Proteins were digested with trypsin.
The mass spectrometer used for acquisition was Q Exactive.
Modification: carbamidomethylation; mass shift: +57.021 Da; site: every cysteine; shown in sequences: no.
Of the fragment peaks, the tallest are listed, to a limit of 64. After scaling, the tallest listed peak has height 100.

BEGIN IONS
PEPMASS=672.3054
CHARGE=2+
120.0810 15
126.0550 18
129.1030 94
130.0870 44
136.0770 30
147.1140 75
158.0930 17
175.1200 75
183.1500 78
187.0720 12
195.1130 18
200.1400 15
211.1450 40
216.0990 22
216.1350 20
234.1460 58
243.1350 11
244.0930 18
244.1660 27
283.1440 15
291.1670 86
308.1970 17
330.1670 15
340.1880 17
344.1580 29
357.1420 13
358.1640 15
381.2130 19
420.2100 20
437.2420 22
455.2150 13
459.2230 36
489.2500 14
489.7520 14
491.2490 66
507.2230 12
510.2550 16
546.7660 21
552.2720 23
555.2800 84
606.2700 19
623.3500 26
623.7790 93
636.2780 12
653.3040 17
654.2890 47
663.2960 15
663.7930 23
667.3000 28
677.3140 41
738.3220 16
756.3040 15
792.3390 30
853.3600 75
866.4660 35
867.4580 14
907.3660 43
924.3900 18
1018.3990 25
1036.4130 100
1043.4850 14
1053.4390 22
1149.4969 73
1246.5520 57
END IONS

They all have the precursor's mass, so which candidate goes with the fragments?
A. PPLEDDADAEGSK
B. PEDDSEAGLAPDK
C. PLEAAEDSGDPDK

Answer: A (PPLEDDADAEGSK). The b and y ion matches total 21 for A, 3 for B and 5 for C.

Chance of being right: 99%
Annotated peaks: 129.1030 [y1-H2O]; 130.0870 [y1-NH3]; 147.1140 [y1]; 183.1500 [internal-PL-CO]; 187.0720 [internal-DA]; 195.1130 [b2]; 211.1450 [internal-PL]; 216.1350 [y2-H2O]; 234.1460 [y2]; 243.1350 [internal-LE]; 291.1670 [y3]; 308.1970 [b3]; 340.1880 [internal-PLE]; 358.1640 [internal-LED]; 420.2100 [y4]; 437.2420 [b4]; 455.2150 [internal-PLED]; 491.2490 [y5]; 552.2720 [b5]; 606.2700 [y6]; 623.7790 [y12²⁺]; 663.2960 [precursor-H2O²⁺]; 663.7930 [precursor-NH3²⁺]; 667.3000 [b6]; 677.3140 [y7]; 792.3390 [y8]; 853.3600 [b8]; 907.3660 [y9]; 924.3900 [b9]; 1018.3990 [y10-H2O]; 1036.4130 [y10]; 1053.4390 [b10]; 1149.4969 [y11]; 1246.5520 [y12]